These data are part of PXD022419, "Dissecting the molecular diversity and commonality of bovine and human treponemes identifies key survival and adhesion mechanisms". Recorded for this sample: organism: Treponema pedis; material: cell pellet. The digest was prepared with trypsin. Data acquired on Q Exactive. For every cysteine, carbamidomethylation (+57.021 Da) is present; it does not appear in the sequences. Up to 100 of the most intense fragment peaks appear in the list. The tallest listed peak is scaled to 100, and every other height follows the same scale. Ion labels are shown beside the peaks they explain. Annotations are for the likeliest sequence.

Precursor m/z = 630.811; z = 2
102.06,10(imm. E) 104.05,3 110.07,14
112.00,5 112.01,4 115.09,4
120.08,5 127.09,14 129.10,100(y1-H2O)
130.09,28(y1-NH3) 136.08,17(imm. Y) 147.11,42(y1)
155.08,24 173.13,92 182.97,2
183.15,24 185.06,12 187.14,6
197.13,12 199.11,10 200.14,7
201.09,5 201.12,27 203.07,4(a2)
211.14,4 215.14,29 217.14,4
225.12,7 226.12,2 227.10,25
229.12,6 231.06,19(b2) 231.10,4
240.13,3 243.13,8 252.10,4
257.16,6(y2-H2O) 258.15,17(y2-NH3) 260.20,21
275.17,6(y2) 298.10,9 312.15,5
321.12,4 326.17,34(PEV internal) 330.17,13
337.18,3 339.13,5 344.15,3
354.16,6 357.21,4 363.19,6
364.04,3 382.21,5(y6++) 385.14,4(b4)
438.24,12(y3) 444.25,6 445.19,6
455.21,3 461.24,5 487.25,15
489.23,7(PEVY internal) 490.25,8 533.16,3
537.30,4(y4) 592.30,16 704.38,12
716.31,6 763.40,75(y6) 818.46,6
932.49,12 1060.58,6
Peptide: DDGPLPEVYQK 0.99
Calculated monoisotopic mass: 1259.6034 Da
Matched intensity: 41%
Cleavages seen: 7 of 10
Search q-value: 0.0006
Protein match: Arginine dihydrolase ArgZ/ArgE-like C-terminal second subdomain domain-containing protein (TPE_0504, S5ZSD7)
Residues: 256-266
Order taken from the database: G3-P4, P6-E7
Probably mixed in: SIKDITIDDLK/2 at m/z 630.86, with 201.12 is b2, 260.20 is y2, 444.25 is b4, 704.38 is y6, 932.49 is y8, 1060.58 is y9